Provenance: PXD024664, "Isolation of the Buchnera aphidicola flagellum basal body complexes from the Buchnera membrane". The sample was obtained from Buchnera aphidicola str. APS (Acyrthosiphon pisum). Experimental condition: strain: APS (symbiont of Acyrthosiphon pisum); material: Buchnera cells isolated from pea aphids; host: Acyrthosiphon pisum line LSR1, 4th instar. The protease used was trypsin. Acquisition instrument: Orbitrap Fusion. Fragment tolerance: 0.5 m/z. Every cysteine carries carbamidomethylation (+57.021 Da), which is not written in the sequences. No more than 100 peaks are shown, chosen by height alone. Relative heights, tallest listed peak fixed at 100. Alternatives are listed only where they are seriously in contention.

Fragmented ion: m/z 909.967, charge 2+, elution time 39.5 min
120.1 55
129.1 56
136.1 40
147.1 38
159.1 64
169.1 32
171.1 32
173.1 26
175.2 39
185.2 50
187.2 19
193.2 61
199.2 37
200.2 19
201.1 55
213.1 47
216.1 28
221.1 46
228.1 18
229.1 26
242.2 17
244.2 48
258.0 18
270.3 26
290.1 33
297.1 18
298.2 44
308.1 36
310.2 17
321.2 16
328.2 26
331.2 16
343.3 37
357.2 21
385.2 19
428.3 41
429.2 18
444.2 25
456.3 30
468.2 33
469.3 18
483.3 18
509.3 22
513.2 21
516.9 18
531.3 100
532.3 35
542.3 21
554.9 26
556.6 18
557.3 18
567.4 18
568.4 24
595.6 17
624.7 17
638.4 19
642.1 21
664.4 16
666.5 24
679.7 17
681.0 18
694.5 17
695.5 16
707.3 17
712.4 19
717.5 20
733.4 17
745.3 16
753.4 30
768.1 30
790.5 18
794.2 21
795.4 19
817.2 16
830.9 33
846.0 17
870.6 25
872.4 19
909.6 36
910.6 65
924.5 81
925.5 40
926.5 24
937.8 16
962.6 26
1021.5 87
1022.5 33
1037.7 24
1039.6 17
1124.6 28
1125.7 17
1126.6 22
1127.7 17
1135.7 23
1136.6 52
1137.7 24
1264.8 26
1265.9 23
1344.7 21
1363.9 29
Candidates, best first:
#1 VLGWVENPETYPISSK	99%
Modifications: none
Theoretical neutral mass: 1817.9200 Da
Protein match: Asparagine--tRNA ligase (asnS, P57441)
Measured neutral mass: 1817.919 Da
Stretches of unproven order: V1-L2, V5-E6, P12-I13
Labelled peaks:
y1-18 129.1
imm Y 136.1
y1 147.1
imm W 159.1
a2 185.2
b2 213.1
a3 242.2
b3 270.3
y3 321.2
a4 428.3
b4 456.3
y5 531.3
y5 iso1 532.3
y10(2+) 568.4
b6-18 666.5
y6 694.5
y7 795.4
y8 924.5
y8 iso1 925.5
y9 1021.5
y9 iso1 1022.5
y10 1135.7